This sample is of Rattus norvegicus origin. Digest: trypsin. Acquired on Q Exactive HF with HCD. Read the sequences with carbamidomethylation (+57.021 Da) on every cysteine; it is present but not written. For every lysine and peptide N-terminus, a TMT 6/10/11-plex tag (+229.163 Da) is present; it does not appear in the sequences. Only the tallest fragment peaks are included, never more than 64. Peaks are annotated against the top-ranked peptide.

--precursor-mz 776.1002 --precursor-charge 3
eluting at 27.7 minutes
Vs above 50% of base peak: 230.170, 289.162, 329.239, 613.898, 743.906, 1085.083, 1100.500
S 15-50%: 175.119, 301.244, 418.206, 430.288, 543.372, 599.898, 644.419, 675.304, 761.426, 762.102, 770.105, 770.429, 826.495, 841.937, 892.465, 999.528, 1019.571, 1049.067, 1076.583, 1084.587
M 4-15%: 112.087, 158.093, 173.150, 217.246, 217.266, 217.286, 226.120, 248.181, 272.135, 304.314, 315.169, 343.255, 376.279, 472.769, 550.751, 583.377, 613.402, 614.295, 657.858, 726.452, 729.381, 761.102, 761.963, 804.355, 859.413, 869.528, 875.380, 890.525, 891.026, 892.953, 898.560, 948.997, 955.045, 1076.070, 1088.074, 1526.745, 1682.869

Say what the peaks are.
m/z 112.087: immonium R-NH3
m/z 158.093: y1-NH3
m/z 175.119: y1
m/z 226.120: int(PQ)
m/z 230.170: intact tag
m/z 272.135: y2-NH3
m/z 289.162: y2
m/z 301.244: a1
m/z 329.239: b1
m/z 418.206: y3
m/z 430.288: b2
m/z 543.372: b3
m/z 550.751: y9^2
m/z 583.377: int(PQK)
m/z 613.898: b7^2
m/z 644.419: b4
m/z 675.304: y5
m/z 726.452: b9^2
m/z 729.381: y10^2
m/z 761.963: b10^2
m/z 770.105: p-H2O^3
m/z 770.429: p-NH3^3
m/z 804.355: y6
m/z 826.495: b11^2
m/z 841.937: y12^2
m/z 869.528: b6
m/z 875.380: y7
m/z 890.525: b12^2
m/z 891.026: b12^2 M+1
m/z 892.465: y13^2
m/z 948.997: y14^2
m/z 955.045: b13^2
m/z 999.528: y15^2
m/z 1019.571: b14^2
m/z 1076.583: b15^2
m/z 1100.500: y9
m/z 1682.869: y12

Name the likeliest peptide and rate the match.
VTLTPQKPQAEQEENR, probability 0.99

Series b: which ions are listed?
b1, b2, b3, b4, b6, b7, b9, b10, b11, b12, b13, b14 and b15.

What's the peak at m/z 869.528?
Ion b6 is the peak at m/z 869.528: the first 6 residues (VTLTPQ), charge 1+.

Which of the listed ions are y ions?
y1, y2, y3, y5, y6, y7, y9, y10, y12, y13, y14 and y15.

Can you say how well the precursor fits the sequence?
Theoretical m/z = 776.0971, thus error = +4.0 ppm.